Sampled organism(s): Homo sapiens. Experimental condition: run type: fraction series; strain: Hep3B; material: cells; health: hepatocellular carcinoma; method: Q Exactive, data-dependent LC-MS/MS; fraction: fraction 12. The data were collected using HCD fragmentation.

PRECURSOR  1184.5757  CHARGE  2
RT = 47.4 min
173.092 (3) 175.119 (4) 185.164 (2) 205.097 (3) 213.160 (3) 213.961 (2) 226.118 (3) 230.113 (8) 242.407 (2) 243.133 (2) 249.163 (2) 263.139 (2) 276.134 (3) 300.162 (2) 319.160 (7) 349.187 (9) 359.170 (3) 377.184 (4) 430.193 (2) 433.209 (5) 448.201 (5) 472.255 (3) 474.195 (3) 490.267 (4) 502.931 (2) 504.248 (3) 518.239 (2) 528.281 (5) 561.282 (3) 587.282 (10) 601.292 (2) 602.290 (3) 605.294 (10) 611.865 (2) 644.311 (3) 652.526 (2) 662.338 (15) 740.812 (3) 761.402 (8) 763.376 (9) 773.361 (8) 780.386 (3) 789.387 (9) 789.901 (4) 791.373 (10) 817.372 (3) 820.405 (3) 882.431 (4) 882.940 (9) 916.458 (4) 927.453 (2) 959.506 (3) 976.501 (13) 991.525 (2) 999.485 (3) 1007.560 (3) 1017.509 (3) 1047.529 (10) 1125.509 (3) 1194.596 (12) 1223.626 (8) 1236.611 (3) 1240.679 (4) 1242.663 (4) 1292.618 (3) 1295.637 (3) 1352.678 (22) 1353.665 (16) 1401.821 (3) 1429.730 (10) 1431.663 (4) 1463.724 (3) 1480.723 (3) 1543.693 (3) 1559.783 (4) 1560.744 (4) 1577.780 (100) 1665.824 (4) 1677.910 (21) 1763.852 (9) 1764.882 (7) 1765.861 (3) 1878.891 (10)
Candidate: TAGFLDWPQGTFASQVTLEGDK
Est. probability: 0.99
Other candidates: -
Modifications: none
Molecular formula: C107H158N26O35
Calculated monoisotopic mass: 2367.1383 Da
Intensity explained: 66%
Cleavages seen: 17 of 21
Species: Homo sapiens
Precursor neutral mass: 2367.137 Da
Peak annotations:
173.092 → b2
205.097 → int. GF
226.118 → int. PQ
230.113 → b3
243.133 → int. LE
276.134 → int. AGF
319.160 → y3
349.187 → a4
359.170 → b4-H2O
377.184 → b4
430.193 → y4-H2O
433.209 → int. GFLD
448.201 → y4
472.255 → b5-H2O
490.267 → b5
561.282 → y5
587.282 → b6-H2O
602.290 → int. PQGTFA
605.294 → b6
662.338 → y6
761.402 → y7
763.376 → a7
773.361 → b7-H2O
780.386 → y15-H2O++
789.387 → y15++
791.373 → b7
882.431 → y16++
976.501 → y9
1047.529 → y10
1194.596 → y11
1295.637 → y12
1352.678 → y13
1463.724 → y14-NH3
1480.723 → y14
1559.783 → y15-H2O
1560.744 → y15-NH3
1577.780 → y15
1763.852 → y16
1878.891 → y17